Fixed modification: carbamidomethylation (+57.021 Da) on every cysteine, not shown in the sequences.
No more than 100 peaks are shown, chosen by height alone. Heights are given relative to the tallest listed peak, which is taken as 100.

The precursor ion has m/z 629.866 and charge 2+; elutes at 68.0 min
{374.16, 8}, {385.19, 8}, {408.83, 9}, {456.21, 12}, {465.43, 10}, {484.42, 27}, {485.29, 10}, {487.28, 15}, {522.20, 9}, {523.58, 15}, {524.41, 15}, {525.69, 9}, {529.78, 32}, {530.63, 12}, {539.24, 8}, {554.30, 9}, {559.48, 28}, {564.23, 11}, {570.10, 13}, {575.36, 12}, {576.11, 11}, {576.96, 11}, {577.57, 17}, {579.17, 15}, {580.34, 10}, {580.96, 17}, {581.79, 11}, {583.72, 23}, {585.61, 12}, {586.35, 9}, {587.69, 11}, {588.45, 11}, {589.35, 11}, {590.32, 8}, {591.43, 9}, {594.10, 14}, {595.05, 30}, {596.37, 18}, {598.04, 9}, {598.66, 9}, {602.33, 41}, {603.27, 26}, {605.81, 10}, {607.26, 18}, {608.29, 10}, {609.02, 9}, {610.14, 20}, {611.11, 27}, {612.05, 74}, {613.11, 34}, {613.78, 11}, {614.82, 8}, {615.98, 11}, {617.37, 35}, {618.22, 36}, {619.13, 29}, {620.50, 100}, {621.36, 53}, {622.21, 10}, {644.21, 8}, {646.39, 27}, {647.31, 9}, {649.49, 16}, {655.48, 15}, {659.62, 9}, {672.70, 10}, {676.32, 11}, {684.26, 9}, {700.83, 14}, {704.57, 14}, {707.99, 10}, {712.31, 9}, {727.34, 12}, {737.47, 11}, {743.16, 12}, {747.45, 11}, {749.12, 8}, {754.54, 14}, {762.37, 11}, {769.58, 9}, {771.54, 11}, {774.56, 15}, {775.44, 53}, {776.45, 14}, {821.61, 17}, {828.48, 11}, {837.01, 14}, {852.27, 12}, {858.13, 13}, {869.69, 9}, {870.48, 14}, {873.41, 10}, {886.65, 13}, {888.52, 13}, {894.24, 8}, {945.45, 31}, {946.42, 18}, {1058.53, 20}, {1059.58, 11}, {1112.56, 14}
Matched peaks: b5 at 484.42; b5 13C at 485.29; y10++ at 529.78; y5 at 575.36; prec-H2O++ at 620.50; y6 at 646.39; y6 13C at 647.31; b7 at 684.26; b8 at 771.54; y7 at 775.44; y7 13C at 776.45; y8 at 888.52; y9 at 945.45; y9 13C at 946.42; y10 at 1058.53; y10 13C at 1059.58; b11 at 1112.56
Peptide call: ISLGIEASDLLK, high, 99%
Modifications: none
Theoretical neutral mass: 1257.7180 Da
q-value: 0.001

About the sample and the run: The proteins underwent trypsin digestion. Fragmentation type: CID. MS2 resolution: low (0.5 m/z tolerance).